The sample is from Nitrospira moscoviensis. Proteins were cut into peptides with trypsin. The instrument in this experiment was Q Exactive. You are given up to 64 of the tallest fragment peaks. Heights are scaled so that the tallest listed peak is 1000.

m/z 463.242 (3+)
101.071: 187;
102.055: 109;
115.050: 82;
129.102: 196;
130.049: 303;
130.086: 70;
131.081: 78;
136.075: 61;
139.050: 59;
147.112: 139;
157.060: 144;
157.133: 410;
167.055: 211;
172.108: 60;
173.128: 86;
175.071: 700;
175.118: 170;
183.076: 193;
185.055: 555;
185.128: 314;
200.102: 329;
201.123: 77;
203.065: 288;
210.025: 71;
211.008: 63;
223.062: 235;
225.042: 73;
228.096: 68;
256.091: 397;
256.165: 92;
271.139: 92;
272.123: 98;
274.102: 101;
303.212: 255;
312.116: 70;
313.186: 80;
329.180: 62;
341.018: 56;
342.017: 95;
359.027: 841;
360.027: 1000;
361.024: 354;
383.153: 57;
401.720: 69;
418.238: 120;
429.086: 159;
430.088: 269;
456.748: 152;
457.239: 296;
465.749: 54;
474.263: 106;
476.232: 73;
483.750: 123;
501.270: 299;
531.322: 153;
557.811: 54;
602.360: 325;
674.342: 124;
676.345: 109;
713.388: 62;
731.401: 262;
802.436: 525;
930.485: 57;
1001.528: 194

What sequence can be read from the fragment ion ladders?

Charge 3+ and m/z 463.242 put the neutral mass of the precursor at 1386.704 Da.

In the y series, reading runs from the C-terminus and begins at water plus a proton (19.018):
y1 147.112: +128.094 = K
y2 303.212: +156.100 = R
y3 418.238: +115.026 = D
y4 531.322: +113.084 = L/I
y5 602.360: +71.038 = A
y6 731.401: +129.041 = E
y7 802.436: +71.035 = A
y9 1001.528: +199.092 = maybe A + Q; order not shown
From: last y ion; to: whole peptide (MH+); difference: 386.18 = a gap of unknown composition

b-ion series, N-terminus onward, starting at 1.007 (a proton):
b2 203.065: +202.058 = maybe A + M, or C + V, or D + S; order not shown
b3 274.102: +71.037 = A

The complement of y 1001.528 lies 113.09 from b 274.102: L/I

Together the steps give [gap 202.058]AL[gap 199.092]AEALDRK, with each open stretch written as its mass. Each L may be isoleucine.

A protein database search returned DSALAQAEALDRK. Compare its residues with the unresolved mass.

The gap of 202.058 is DS, calculated 202.059.
The gap of 199.092 is AQ, calculated 199.096.
Peptide mass: 1386.710 Da (calculated).

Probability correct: 99%
Identified fragments: 175.07 [a2], 185.06 [b2-H2O], 802.44 [y7], 157.13 [AL-CO internal], 256.09 [b3-H2O], 200.10 [AQ internal], 602.36 [y5], 185.13 [AL internal], 501.27 [y9 2+], 457.24 [p-H2O 3+], 203.07 [b2], 731.40 [y6], 303.21 [y2], 129.10 [y1-H2O], 1001.53 [y9], 101.07 [imm Q], 531.32 [y4], 456.75 [y8-H2O 2+], 147.11 [y1], 418.24 [y3], 102.06 [imm E], 274.10 [b3], 272.12 [AEA internal], 256.17 [ALA internal], 271.14 [AQA internal], 313.19 [LAQ internal], 130.09 [y1-NH3], 401.72 [y7 2+], 713.39 [y6-H2O], 172.11 [AQ-CO internal], 557.81 [y10 2+], 465.75 [y8 2+]